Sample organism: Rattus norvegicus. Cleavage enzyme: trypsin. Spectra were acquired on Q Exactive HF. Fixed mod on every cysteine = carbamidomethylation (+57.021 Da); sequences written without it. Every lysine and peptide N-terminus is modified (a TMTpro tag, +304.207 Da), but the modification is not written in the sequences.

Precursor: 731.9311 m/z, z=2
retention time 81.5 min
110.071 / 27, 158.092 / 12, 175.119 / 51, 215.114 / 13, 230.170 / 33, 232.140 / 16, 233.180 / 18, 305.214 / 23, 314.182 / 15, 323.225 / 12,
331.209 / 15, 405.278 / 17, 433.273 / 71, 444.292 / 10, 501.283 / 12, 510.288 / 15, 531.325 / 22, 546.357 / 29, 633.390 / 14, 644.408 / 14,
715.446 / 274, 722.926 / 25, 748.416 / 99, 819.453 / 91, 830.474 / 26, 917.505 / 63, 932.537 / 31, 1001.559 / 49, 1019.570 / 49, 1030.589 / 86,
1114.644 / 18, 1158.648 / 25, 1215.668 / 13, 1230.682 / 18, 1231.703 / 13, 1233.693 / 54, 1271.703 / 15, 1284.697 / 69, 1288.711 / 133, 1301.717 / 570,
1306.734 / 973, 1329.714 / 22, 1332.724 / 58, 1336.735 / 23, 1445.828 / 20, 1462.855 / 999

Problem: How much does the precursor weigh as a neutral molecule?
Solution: 1461.848 Da, where the mass equals 2 times (m/z − 1.00728).

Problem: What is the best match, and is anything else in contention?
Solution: QLSDAISIVGR
Conf.: 99%

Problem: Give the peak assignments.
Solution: 158.092: y1-NH3, 175.119: y1, 215.114: y2-NH3, 232.140: y2, 305.214: whole tag, 314.182: y3-NH3, 331.209: y3, 405.278: a1, 433.273: b1, 444.292: y4, 531.325: y5, 546.357: b2, 633.390: b3, 644.408: y6, 715.446: y7, 722.926: p-H2O++, 748.416: b4, 819.453: b5, 830.474: y8, 917.505: y9, 932.537: b6, 1001.559: b7-H2O, 1019.570: b7, 1030.589: y10, 1114.644: b8-H2O, 1462.855: p

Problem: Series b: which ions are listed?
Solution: b1, b2, b3, b4, b5, b6 and b7.

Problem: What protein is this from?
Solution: Exportin-2 (Cse1l, A0ABK0L107), residues 110 to 120.

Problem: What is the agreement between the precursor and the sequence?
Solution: The m/z calculates to 731.9311, so the error is 0.0 ppm.